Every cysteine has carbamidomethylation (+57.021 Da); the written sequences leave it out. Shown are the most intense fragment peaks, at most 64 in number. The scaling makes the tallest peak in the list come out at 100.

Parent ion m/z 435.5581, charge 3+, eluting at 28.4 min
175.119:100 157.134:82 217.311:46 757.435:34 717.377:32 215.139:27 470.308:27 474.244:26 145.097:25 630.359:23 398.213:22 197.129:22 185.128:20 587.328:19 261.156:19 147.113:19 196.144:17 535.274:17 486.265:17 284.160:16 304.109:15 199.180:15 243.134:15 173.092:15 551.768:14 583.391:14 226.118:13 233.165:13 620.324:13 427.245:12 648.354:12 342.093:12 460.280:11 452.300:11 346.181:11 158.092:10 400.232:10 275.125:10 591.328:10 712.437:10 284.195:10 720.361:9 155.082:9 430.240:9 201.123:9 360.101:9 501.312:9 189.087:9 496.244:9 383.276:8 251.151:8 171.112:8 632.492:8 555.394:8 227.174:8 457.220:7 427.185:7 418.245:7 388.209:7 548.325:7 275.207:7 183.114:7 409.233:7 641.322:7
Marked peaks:
ion	m/z
y1	147.113
a2	157.134
b2	185.128
y2	261.156
internal EDD-H2O	342.093
internal EDD	360.101
internal LHH	388.209
y3	398.213
y8^2	496.244
y4	535.274
y9-H2O^2	551.768
y5	648.354
Candidates:
1. ALEDDILHHNK [99%]
Modifications: none
Precursor error: +0.3 ppm
Explained intensity: 23%
Backbone bonds with an ion: 7 of 10
Protein: Dystonin (DST, A0AAA9SCC2)
Protein positions: 5628-5638
Species: Bos taurus
Neutral mass: 1303.652 Da
Residues the ladder does not order: A1-L2, D4-I6
Probable co-eluting peptide: IGLIQGNR, 2+, precursor 435.76. Ions: b2 171.112, y1 175.119, b3 284.195, y3 346.181, y4 474.244, y5 587.328, y7 757.435

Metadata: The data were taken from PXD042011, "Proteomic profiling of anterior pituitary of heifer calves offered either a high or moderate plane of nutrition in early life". Origin (species): Bos taurus. Experimental condition: material: anterior pituitary; time: 21 weeks of age. Peptides were generated by digestion with trypsin. Instrument and fragmentation method: Q Exactive HF, HCD.